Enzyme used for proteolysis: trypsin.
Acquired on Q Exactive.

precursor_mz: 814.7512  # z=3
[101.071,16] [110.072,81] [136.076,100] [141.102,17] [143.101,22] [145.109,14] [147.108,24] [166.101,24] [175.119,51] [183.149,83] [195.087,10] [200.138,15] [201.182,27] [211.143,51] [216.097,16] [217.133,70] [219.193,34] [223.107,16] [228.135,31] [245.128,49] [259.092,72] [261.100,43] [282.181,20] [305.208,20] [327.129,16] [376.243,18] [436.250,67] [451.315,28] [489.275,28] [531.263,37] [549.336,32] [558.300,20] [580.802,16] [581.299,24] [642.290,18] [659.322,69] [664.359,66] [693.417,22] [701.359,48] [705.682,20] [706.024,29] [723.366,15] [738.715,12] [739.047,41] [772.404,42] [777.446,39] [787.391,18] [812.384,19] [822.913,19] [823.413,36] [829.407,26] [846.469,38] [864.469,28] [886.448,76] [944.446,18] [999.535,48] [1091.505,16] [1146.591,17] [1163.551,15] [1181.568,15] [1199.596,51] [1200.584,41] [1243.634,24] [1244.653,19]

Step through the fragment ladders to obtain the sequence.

Precursor m/z 814.7512 at 3+ works out to 2441.232 Da neutral mass.

The y-ion series, read from the C-terminus, with a start of 19.018 (water plus a proton):
y1 175.119: +156.101 = R
y(n) 531.263: +356.144 = unidentified residues
y(n) 659.322: +128.059 = Q
y(n) 772.404: +113.082 = L/I
y(n) 886.448: +114.044 = N
y(n) 999.535: +113.087 = L/I
y(n) 1146.591: +147.056 = F
y(n) 1243.634: +97.043 = P
Last y ion to whole peptide (MH+): 1198.61 = unidentified residues

b series, N-terminal end first, starting from the mass of a proton (1.007):
b1 436.250: +435.243 = M with the terminal +304.21
b2 549.336: +113.086 = L/I
b3 664.359: +115.023 = D
b4 777.446: +113.087 = L/I
b5 864.469: +87.023 = S
b(n) 1199.596: +335.127 = unidentified residues

These steps get as far as (+304.21)-MLDLS[gap 335.127]PFLNLQ[gap 356.144]R, leaving the gaps open. L = Leu or Ile.

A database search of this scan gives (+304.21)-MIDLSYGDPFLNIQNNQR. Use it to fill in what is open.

335.127 Da is YGD, whose residues add up to 335.112.
356.144 Da is NNQ, whose residues add up to 356.144.
Calculated mass 2441.232 Da; observed 2441.232 Da.

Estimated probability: 99%
Marked peaks: immonium Q = 101.071, immonium Y = 136.076, y1 = 175.119, b1 = 436.250, y4 = 531.263, b2 = 549.336, y5-NH3 = 642.290, y5 = 659.322, b3 = 664.359, y6 = 772.404, b4 = 777.446, b5-H2O = 846.469, b5 = 864.469, y7 = 886.448, y8 = 999.535, y9 = 1146.591, b8-H2O = 1181.568, b8 = 1199.596, y10 = 1243.634